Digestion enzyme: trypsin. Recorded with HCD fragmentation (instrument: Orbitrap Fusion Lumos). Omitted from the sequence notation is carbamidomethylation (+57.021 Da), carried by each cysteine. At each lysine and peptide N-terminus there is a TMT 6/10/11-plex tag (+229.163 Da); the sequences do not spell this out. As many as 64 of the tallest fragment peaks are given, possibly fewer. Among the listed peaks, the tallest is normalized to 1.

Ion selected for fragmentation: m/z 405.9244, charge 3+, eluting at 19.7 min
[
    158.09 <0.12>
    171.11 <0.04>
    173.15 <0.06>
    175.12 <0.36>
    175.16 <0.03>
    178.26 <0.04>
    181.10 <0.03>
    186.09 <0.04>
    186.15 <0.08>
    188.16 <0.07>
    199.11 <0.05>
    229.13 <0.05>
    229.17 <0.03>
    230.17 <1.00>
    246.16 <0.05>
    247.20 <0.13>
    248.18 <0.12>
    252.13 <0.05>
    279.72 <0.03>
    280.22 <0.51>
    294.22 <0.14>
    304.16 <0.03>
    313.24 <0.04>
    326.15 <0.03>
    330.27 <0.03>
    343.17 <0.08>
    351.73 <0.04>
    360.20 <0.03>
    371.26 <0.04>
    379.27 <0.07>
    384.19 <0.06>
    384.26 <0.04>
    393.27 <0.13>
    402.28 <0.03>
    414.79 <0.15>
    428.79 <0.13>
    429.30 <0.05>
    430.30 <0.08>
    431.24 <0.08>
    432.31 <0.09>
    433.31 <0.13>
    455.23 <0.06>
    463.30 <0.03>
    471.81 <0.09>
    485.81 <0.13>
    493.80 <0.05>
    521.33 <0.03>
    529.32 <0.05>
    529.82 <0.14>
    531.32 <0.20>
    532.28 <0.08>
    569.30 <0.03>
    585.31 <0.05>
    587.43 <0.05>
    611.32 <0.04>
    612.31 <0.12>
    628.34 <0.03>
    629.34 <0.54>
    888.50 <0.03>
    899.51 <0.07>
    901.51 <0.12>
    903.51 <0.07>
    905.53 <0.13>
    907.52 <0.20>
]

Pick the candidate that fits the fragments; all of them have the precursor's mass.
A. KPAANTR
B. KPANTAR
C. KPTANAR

Which one? C, KPTANAR.

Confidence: firm
What each peak is: 158.09: y1-17; 175.12: y1; 229.13: y2-17; 230.17: tag ion; 246.16: y2; 294.22: b1(2+); 343.17: y3-17; 360.20: y3; 384.19: internal PTAN; 384.26: b3-18(2+); 393.27: b3(2+); 428.79: b4(2+); 431.24: y4; 455.23: internal PTANA; 485.81: b5(2+); 521.33: b6(2+); 532.28: y5; 587.43: b1; 611.32: y6-18; 612.31: y6-17; 629.34: y6